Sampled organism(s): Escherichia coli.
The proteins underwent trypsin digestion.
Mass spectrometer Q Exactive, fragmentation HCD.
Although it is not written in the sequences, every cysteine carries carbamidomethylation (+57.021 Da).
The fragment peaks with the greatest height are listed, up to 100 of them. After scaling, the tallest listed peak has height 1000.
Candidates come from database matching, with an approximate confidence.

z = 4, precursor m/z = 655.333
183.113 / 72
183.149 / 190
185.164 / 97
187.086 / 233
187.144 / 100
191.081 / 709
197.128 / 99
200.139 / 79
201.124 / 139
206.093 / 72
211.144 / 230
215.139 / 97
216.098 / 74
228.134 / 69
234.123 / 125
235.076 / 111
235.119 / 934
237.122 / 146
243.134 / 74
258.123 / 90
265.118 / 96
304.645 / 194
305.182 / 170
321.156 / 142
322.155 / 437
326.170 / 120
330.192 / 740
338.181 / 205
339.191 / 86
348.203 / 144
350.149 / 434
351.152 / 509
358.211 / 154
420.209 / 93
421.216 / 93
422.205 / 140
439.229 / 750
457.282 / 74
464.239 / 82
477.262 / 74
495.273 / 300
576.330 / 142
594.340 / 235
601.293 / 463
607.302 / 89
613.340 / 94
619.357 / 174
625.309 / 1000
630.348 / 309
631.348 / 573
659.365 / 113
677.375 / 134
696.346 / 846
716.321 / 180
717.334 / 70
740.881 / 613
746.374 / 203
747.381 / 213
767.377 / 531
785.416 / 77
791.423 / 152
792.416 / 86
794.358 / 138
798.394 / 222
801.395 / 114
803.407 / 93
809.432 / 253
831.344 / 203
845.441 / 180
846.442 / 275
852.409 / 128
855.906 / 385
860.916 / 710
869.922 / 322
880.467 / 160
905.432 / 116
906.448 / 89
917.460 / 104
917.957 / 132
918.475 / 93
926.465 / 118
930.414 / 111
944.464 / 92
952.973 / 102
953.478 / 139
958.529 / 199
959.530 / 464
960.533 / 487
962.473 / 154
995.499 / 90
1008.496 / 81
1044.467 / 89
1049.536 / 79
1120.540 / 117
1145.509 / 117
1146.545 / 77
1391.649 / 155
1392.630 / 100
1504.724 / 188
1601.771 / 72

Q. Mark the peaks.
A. 338.181: y2 +YR, 439.229: y3 +T, 625.309: y4 +W, 696.346: y5 +A, 767.377: y6 +A, 880.467: y7 +I, 995.499: y8 +D, 740.881: y12++, 798.394: y13++ +D, 855.906: y14++ +D, 905.432: y15++ +V, 235.119: b2 +HP, 348.203: b3 +L, 495.273: b4 +F, 594.340: b5 +V, 809.432: b7 +TN, 869.922: b15++, 926.465: b16++ +I, 321.156: y2-NH3, 421.216: y3-H2O, 422.205: y3-NH3, 607.302: y4-H2O, 304.645: y4-NH3++, 330.192: b3-H2O, 477.262: b4-H2O, 576.330: b5-H2O, 677.375: b6-H2O, 339.191: b6-H2O++, 791.423: b7-H2O, 1120.540: b10-H2O, 803.407: b14-H2O++, 860.916: b15-H2O++, 917.460: b16-H2O++, 917.957: b16-NH3++, 952.973: b17-H2O++, 953.478: b17-NH3++, 183.113: VT-H2O internal, 183.149: PL-CO internal, 201.124: VT internal, 211.144: PL internal, 216.098: TN internal, 237.122: TY-CO internal, 258.123: AW internal, 265.118: TY internal, 358.211: PLF internal, 457.282: PLFV internal

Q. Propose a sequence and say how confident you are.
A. HPLFVTNVDDTRLDDIAAWTYR
Est. probability: 99%

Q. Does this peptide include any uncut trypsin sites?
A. The count is 1, after R12.

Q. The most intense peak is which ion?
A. At m/z 625.309: y4, corresponding to the last 4 residues (WTYR), charge 1+.